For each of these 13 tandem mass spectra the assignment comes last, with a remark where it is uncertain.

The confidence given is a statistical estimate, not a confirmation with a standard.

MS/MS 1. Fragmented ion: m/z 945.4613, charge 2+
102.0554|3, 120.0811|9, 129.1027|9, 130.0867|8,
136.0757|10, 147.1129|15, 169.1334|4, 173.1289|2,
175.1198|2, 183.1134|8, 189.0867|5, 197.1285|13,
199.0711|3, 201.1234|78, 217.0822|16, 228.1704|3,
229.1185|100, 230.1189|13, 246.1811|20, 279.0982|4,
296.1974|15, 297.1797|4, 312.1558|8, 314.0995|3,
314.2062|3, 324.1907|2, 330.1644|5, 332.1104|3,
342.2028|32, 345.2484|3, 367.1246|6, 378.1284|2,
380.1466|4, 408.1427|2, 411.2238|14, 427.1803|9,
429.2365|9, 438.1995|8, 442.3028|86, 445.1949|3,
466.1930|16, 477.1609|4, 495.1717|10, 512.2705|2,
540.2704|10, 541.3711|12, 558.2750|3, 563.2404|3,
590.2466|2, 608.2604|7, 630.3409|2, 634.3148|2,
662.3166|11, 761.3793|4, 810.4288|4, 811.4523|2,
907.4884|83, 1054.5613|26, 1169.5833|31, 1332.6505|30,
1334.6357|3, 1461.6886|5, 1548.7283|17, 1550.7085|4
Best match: DLLSEYDFPGD(-18.01)DVPVVK
Confidence in the match: possible
Alternative assignments: DLLSEYDFPGDD(-18.01)VPVVK (possible)
Positional isomers that this scan does not fully resolve.
Species: Bacillus subtilis
Neutral mass: 1888.908 Da
Fragment ions for the first candidate: y1 = 147.1129, y2 = 246.1811, y3 = 345.2484, y4 = 442.3028, y5 = 541.3711, y8 = 810.4288, y9 = 907.4884, y10 = 1054.5613, y11 = 1169.5833, y12 = 1332.6505, y13 = 1461.6886, y14 = 1548.7283, b2 = 229.1185, b3 = 342.2028, b4 = 429.2365, b5 = 558.2750, y1-H2O = 129.1027, y1-NH3 = 130.0867, y2-H2O = 228.1704, b3-H2O = 324.1907, b4-H2O = 411.2238, b5-H2O = 540.2704, a2 = 201.1234, a3 = 314.2062, int(VP-CO) = 169.1334, int(SE-CO) = 189.0867, int(VP) = 197.1285, int(SE-H2O) = 199.0711, int(SE) = 217.0822, int(YD) = 279.0982, int(VPV) = 296.1974, int(DVP) = 312.1558, int(LSE) = 330.1644, int(PGD(-18.01)D) = 367.1246, int(SEY) = 380.1466, int(EYD) = 408.1427, int(PGD(-18.01)DV) = 466.1930, int(SEYD) = 495.1717, immonium E = 102.0554, immonium F = 120.0811, immonium Y = 136.0757

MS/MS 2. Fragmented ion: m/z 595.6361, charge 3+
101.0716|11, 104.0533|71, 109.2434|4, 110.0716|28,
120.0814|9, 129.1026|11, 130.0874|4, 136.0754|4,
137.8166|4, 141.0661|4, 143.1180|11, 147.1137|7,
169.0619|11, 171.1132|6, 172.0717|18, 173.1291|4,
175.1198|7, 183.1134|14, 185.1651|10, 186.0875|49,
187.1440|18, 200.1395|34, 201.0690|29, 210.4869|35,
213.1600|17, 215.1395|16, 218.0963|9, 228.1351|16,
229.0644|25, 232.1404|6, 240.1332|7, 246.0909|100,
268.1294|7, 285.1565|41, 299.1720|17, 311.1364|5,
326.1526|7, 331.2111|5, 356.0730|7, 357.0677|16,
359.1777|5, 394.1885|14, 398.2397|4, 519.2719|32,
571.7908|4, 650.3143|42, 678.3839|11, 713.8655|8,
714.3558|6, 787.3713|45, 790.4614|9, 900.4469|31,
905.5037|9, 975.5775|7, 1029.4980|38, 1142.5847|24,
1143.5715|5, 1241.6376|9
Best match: MNIGQVLELHMGMAAR(+14.02)
Confidence in the match: possible
Alternative assignments: n/a
Neutral mass: 1783.886 Da
Fragment ions: y3 = 331.2111, y5 = 519.2719, y6 = 650.3143, y7 = 787.3713, y7 2+ = 394.1885, y8 = 900.4469, y9 = 1029.4980, y10 = 1142.5847, y10 2+ = 571.7908, y11 = 1241.6376, y13 2+ = 713.8655, b2 = 246.0909, b3 = 359.1777, b2-NH3 = 229.0644, a2 = 218.0963, int(IG-CO) = 143.1180, int(IG) = 171.1132, int(VL-CO) = 185.1651, int(GQ) = 186.0875, int(NI-CO) = 200.1395, int(VL) = 213.1600, int(NI) = 228.1351, int(NIG) = 285.1565, int(IGQ) = 299.1720, int(IGQV) = 398.2397, immonium Q = 101.0716, immonium M = 104.0533, immonium H = 110.0716

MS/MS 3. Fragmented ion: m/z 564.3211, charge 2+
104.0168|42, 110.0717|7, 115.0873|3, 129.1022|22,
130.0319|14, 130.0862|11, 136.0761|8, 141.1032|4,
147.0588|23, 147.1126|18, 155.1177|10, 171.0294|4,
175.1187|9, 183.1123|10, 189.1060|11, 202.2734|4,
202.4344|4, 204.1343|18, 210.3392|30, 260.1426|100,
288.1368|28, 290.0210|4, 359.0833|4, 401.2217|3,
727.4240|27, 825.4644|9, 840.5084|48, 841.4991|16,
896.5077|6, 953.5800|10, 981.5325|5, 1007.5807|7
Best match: C[+71.0371]LIGRPNVGK
Confidence in the match: probable
Alternative assignments: n/a
Species: Bacillus subtilis
Neutral mass: 1126.628 Da
Fragment ions: y1 = 147.1126, y2 = 204.1343, y7 = 727.4240, y8 = 840.5084, y9 = 953.5800, b2 = 288.1368, b3 = 401.2217, b9 = 981.5325, y1-H2O = 129.1022, y1-NH3 = 130.0862, a1 = 147.0588, a2 = 260.1426

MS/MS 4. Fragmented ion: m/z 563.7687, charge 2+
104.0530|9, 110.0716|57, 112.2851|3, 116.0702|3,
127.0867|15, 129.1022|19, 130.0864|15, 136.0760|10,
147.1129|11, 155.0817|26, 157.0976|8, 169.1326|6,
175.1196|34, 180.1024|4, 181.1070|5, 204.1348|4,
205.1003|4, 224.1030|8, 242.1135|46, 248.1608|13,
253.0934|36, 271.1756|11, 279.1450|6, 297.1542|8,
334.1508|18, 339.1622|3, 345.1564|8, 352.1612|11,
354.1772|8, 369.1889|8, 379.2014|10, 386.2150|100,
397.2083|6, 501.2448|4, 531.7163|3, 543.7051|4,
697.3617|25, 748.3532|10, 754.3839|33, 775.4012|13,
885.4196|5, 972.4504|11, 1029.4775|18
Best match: PGSMGPVDPNR
Confidence in the match: confident
Alternative assignments: n/a
PTMs: none
Chemical formula: C46H75N15O16S
Calculated monoisotopic mass: 1125.5237 Da
Share of listed intensity explained: 52%
Species: Bacillus subtilis
Neutral mass: 1125.523 Da
Fragment ions: y1 = 175.1196, y3 = 386.2150, y4 = 501.2448, y6 = 697.3617, y7 = 754.3839, y8 = 885.4196, y9 = 972.4504, y10 = 1029.4775, b2 = 155.0817, b3 = 242.1135, y3-NH3 = 369.1889, b3-H2O = 224.1030, a2 = 127.0867, immonium M = 104.0530

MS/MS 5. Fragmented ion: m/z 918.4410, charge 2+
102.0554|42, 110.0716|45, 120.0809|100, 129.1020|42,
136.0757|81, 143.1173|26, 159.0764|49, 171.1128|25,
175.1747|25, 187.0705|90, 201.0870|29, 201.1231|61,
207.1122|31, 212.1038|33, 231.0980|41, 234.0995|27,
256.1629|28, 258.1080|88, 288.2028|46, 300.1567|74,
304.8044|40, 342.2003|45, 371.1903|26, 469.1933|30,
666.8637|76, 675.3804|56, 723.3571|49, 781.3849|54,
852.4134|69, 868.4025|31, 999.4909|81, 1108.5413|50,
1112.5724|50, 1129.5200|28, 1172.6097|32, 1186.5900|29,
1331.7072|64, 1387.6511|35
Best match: GELFTC[+71.0371]LFASSGFDLR as its M+2 isotope
Confidence in the match: probable
Alternative assignments: n/a
Species: Bacillus subtilis
Neutral mass: 1834.867 Da (M+2 peak)
Fragment ions: y2 = 288.2028, y7 = 781.3849, y8 = 852.4134, y9 = 999.4909, y10 = 1112.5724, y12 = 1387.6511, b2 = 187.0705, b3 = 300.1567, a2 = 159.0764, immonium E = 102.0554, immonium F = 120.0809

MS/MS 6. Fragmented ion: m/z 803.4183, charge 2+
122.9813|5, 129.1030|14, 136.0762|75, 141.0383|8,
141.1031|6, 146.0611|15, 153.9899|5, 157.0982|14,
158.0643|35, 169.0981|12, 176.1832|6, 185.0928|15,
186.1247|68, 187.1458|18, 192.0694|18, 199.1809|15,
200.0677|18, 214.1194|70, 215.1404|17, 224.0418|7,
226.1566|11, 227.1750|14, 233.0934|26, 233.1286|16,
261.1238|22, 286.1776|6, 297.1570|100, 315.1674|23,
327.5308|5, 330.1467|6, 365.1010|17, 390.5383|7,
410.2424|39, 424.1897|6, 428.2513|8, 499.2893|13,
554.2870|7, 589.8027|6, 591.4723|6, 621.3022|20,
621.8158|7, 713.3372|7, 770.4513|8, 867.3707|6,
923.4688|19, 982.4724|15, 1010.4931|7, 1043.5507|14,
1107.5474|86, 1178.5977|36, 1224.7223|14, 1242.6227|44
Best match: NVTIAPSPLW(+3.99)M(+15.99)QTK
Confidence in the match: probable
Alternative assignments: n/a
PTMs: oxidation to kynurenine on W10 and oxidation on M11
Chemical formula: C71H116N18O22S
Calculated monoisotopic mass: 1604.8232 Da
Share of listed intensity explained: 57%
Species: Bacillus subtilis
Neutral mass: 1604.822 Da
Fragment ions: y5 = 713.3372, y7 = 923.4688, y8 = 1010.4931, y9 = 1107.5474, y9 2+ = 554.2870, y10 = 1178.5977, y10 2+ = 589.8027, b2 = 214.1194, b3 = 315.1674, b4 = 428.2513, b5 = 499.2893, y1-H2O = 129.1030, y9-CH4SO = 1043.5507, b3-H2O = 297.1570, b4-H2O = 410.2424, a2 = 186.1247, int(AP-CO) = 141.1031, int(PS-CO) = 157.0982, int(AP) = 169.0981, int(PS) = 185.0928, int(TI-CO) = 187.1458, int(TI) = 215.1404, int(TIA) = 286.1776

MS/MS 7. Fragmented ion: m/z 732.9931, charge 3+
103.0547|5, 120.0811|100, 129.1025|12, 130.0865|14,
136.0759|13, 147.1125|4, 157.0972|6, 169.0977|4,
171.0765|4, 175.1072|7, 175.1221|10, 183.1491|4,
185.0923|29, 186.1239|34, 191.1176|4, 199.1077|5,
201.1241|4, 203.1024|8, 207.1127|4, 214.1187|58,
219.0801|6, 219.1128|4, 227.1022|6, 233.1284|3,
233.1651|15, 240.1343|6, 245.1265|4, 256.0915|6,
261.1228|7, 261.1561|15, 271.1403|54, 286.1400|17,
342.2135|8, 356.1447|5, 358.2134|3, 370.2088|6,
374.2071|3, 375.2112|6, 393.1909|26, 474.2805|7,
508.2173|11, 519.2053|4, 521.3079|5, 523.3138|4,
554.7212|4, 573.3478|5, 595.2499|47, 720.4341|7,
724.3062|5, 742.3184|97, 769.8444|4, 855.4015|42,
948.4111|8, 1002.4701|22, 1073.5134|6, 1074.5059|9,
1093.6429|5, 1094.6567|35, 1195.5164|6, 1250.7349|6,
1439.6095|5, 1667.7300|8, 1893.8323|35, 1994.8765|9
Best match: TTTPEEVGDTAAFLFSDMSR, carrying a sodium ion in place of a proton (+21.982 Da) at an undetermined site
Confidence in the match: probable
Alternative assignments: n/a
Species: Bacillus subtilis
Neutral mass: 2195.957 Da
Fragment ions: y3 = 393.1909, y4 = 508.2173, y5 = 595.2499, y6 = 742.3184, y7 = 855.4015, y8 = 1002.4701, y9 = 1073.5134, y13 = 1439.6095, y14 2+ = 769.8444, y15 = 1667.7300, y17 = 1893.8323, y18 = 1994.8765, b2 = 203.1024, b12 = 1195.5164, y2-NH3 = 245.1265, y6-H2O = 724.3062, b2-H2O = 185.0923, b3-H2O = 286.1400, a2 = 175.1072, int(VG-CO) = 129.1025, int(VG) = 157.0972, int(AF-CO) = 191.1176, int(TP) = 199.1077, int(MS) = 219.0801, int(AF) = 219.1128, int(PE) = 227.1022, int(PEE) = 356.1447, immonium F = 120.0811

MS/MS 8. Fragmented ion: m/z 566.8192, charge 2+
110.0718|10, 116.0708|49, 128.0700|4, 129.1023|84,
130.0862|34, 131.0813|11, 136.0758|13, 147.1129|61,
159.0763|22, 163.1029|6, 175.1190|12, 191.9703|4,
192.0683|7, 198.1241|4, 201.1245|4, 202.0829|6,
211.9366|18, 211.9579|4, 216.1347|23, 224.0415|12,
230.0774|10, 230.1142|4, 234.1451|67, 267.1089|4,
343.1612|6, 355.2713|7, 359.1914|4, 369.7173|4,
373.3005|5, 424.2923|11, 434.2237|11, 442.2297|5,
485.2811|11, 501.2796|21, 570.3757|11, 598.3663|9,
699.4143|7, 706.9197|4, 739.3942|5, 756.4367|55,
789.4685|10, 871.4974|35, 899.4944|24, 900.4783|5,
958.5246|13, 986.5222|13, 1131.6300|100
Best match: RLTNLTGE(+14.02)SK
Confidence in the match: probable
Alternative assignments: n/a
PTMs: methylation on E8
Chemical formula: C47H85N15O17
Calculated monoisotopic mass: 1131.6248 Da
Share of listed intensity explained: 55%
Species: Bacillus subtilis
Neutral mass: 1131.624 Da
Fragment ions: y1 = 147.1129, y2 = 234.1451, y4 = 434.2237, b4 = 485.2811, b5 = 598.3663, b6 = 699.4143, b7 = 756.4367, b8 = 899.4944, b9 = 986.5222, y1-H2O = 129.1023, y1-NH3 = 130.0862, y2-H2O = 216.1347, y3-H2O = 359.1914, y9-H2O = 958.5246, b7-H2O 2+ = 369.7173, a5 = 570.3757, a8 = 871.4974

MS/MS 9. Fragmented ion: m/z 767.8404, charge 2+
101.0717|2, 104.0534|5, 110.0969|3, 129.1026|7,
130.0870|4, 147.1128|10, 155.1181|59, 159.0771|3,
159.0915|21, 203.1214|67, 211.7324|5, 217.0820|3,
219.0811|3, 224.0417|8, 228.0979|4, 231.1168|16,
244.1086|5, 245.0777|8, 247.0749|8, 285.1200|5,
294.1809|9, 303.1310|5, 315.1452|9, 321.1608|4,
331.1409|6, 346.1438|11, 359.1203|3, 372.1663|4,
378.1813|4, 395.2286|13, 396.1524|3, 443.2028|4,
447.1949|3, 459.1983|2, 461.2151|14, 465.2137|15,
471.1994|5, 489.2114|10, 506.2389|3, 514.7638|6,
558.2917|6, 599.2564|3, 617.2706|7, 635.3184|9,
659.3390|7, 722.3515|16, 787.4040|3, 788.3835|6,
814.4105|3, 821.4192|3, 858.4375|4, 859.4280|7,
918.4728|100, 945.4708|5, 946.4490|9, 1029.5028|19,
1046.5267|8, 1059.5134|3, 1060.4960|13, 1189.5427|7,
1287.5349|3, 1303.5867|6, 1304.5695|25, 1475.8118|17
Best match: VMDEN(+0.98)SAQTYTFK
Confidence in the match: possible
Alternative assignments: VMDENSAQ(+0.98)TYTFK (possible)
Positional isomers that this scan does not fully resolve.
Species: Bacillus subtilis
Neutral mass: 1533.666 Da
Fragment ions for the first candidate: y1 = 147.1128, y2 = 294.1809, y3 = 395.2286, y4 = 558.2917, y5 = 659.3390, y6 = 787.4040, y7 = 858.4375, y8 = 945.4708, y9 = 1060.4960, y10 = 1189.5427, y11 = 1304.5695, b2 = 231.1168, b3 = 346.1438, y1-H2O = 129.1026, y1-NH3 = 130.0870, y11-NH3 = 1287.5349, a2 = 203.1214, immonium Q = 101.0717, immonium M = 104.0534

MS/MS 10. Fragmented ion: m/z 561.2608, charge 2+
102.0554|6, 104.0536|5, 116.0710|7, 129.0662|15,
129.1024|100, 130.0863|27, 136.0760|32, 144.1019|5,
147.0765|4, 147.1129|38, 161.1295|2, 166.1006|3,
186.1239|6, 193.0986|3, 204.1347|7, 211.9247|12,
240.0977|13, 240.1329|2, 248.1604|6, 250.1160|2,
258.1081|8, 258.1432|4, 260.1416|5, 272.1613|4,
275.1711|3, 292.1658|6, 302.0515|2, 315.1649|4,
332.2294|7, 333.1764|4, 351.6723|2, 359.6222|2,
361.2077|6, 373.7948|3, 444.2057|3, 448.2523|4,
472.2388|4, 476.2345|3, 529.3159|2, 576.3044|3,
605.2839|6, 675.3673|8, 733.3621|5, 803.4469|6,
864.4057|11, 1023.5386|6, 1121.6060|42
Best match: EQMKEDAE(+14.02)K
Confidence in the match: probable
Alternative assignments: n/a
PTMs: methylation on E8
Chemical formula: C45H76N12O19S
Calculated monoisotopic mass: 1120.5070 Da
Share of listed intensity explained: 52%
Species: Bacillus subtilis
Neutral mass: 1120.507 Da
Fragment ions: y1 = 147.1129, y3 = 361.2077, y4 = 476.2345, y5 = 605.2839, y6 = 733.3621, y7 = 864.4057, b2 = 258.1081, y1-H2O = 129.1024, y1-NH3 = 130.0863, y2-H2O = 272.1613, b2-H2O = 240.0977, b4-H2O 2+ = 250.1160, a1 = 102.0554, int(KEDA) = 444.2057, immonium M = 104.0536

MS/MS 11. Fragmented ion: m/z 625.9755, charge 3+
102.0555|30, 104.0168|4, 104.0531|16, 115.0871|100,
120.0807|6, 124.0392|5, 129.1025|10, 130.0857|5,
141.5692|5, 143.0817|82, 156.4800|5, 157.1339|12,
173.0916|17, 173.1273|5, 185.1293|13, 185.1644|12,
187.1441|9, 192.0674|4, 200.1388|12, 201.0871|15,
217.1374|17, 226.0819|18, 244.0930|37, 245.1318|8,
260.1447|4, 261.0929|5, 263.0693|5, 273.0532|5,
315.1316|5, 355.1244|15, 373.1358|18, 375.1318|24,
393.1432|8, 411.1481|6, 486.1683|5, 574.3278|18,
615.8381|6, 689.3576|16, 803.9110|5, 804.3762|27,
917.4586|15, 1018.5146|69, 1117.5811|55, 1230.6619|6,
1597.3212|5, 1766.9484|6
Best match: AAENEMIVTLDDQE(+14.02)RK
Confidence in the match: possible
Alternative assignments: AAENEMIVTLDDQER(+14.02)K (possible)
Positional isomers that this scan does not fully resolve.
Species: Bacillus subtilis
Neutral mass: 1874.905 Da
Fragment ions for the first candidate: y4 = 574.3278, y5 = 689.3576, y6 = 804.3762, y7 = 917.4586, y8 = 1018.5146, y9 = 1117.5811, y10 = 1230.6619, y10 2+ = 615.8381, b2 = 143.0817, y1-H2O = 129.1025, y1-NH3 = 130.0857, a2 = 115.0871, int(AE-CO) = 173.0916, int(AE) = 201.0871, int(MI-CO) = 217.1374, int(EN-H2O) = 226.0819, int(EN) = 244.0930, int(MI) = 245.1318, int(AEN) = 315.1316, int(ENE-H2O) = 355.1244, int(ENE) = 373.1358, int(NEM) = 375.1318, immonium E = 102.0555, immonium M = 104.0531

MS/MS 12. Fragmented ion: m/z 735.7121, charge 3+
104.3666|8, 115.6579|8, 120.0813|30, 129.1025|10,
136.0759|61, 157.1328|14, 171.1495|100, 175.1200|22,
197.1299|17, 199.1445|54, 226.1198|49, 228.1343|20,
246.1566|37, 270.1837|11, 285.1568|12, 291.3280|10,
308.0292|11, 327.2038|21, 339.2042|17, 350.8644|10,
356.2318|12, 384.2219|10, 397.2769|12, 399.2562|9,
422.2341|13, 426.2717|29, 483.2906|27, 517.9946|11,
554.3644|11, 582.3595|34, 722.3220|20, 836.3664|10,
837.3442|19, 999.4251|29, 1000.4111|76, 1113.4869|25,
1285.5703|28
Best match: no confident match
Neutral mass: 2204.114 Da

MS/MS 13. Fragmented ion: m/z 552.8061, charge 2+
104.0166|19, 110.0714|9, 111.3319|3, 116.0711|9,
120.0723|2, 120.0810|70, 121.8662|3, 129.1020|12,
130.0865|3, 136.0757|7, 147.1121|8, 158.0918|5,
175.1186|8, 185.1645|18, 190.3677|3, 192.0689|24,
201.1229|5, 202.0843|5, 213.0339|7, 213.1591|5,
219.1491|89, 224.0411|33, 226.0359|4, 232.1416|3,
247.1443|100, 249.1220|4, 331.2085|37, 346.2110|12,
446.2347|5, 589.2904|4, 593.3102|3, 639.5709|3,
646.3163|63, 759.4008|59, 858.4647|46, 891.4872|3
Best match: VFVLGE(+14.02)DVGR
Confidence in the match: probable
Alternative assignments: n/a
PTMs: methylation on E6
Chemical formula: C50H81N13O15
Calculated monoisotopic mass: 1103.5975 Da
Share of listed intensity explained: 76%
Species: Bacillus subtilis
Neutral mass: 1103.598 Da
Fragment ions: y1 = 175.1186, y2 = 232.1416, y3 = 331.2085, y4 = 446.2347, y5 = 589.2904, y6 = 646.3163, y7 = 759.4008, y8 = 858.4647, b2 = 247.1443, b3 = 346.2110, y1-NH3 = 158.0918, a2 = 219.1491, int(VL-CO) = 185.1645, int(VL) = 213.1591, immonium F = 120.0810

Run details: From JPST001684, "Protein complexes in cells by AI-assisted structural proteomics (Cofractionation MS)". Origin (species): Bacillus subtilis subsp. subtilis str. 168. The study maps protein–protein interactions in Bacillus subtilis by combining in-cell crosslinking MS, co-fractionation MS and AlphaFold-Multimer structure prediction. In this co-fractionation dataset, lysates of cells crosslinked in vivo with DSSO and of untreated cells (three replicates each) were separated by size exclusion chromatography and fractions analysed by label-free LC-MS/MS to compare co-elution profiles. The proteins were cleaved with trypsin. Instrument | Q Exactive.